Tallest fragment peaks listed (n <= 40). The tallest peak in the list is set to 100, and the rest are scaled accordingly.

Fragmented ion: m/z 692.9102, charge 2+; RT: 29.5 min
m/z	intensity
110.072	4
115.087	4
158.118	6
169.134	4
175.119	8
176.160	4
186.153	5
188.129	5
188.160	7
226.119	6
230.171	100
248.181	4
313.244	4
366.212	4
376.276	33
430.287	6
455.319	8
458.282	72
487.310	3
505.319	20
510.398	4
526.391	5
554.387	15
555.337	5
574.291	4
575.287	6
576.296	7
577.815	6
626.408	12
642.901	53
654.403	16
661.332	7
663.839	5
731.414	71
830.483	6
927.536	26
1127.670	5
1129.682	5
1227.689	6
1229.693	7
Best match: (+229.16)-K(+100.02)PVPEEK(+229.16), probability 0.90
PTMs: a TMT 6/10/11-plex tag on the N-terminus, succinylation on K1 and a TMT 6/10/11-plex tag on K7 | Theoretical neutral mass: 1383.8015 Da | Precursor mass error: +3.1 ppm | Share of listed intensity explained: 65% | Source protein: Titin (Ttn, A2ASS6)
Ion assignments: {"whole tag": 230.171, "y(4)++": 366.212, "y(1)": 376.276, "a(1)": 430.287, "b(1)": 458.282, "y(2)-H2O": 487.310, "y(2)": 505.319, "b(2)": 555.337, "a(3)": 626.408, "b(3)": 654.403, "y(4)": 731.414, "y(5)": 830.483, "y(6)": 927.536}

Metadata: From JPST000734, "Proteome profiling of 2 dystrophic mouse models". The sample under study is from Mus musculus. Sample conditions: strain: C57BL/6 background; material: tibialis anterior muscle; health: mixed: healthy and Duchenne muscular dystrophy models; multiplexed genotypes: wild type, mdx, mdx52 (3 mice each); fraction: IEF fraction 37. Proteolysis was carried out with trypsin. The instrument was Q Exactive, and the fragmentation method was HCD.